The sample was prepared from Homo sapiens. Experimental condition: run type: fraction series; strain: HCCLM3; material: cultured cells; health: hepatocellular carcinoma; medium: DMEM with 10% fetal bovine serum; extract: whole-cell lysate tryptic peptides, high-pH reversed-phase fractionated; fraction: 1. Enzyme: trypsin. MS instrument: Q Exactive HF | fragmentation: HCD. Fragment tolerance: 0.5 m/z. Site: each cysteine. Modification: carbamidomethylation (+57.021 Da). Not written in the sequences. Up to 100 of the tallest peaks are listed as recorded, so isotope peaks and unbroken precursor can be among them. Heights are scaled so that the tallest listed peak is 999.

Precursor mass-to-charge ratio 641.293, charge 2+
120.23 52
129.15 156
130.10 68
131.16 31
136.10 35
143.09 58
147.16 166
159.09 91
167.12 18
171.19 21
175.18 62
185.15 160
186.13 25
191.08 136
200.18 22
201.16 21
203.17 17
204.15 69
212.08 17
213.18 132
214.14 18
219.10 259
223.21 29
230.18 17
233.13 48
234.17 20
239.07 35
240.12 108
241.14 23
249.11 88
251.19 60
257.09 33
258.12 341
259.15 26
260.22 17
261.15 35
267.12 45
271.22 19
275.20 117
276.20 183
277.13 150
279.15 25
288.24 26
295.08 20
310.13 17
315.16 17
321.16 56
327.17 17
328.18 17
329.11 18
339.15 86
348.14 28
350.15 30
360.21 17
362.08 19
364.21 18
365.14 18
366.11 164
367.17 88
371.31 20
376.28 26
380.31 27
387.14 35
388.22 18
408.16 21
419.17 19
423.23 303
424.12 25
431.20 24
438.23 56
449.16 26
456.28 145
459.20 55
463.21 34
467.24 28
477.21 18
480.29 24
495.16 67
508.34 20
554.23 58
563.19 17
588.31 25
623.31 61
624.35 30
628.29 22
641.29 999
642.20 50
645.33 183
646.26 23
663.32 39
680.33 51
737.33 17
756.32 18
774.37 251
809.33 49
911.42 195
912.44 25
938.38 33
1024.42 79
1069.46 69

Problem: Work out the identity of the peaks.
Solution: y1-H2O at 129.15; y1 at 147.16; a2 at 185.15; b2 at 213.18; y2-H2O at 257.09; y2 at 275.20; y3 at 376.28; y4 at 463.21; y5 at 623.31; y5 iso1 at 624.35; y6-NH3 at 663.32; y6 at 680.33; y7 at 809.33; y8 at 938.38; y9 at 1069.46

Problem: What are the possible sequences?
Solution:
* IVMEEGCSTQK 99%

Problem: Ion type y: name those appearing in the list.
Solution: y1, y2, y3, y4, y5, y6, y7, y8 and y9.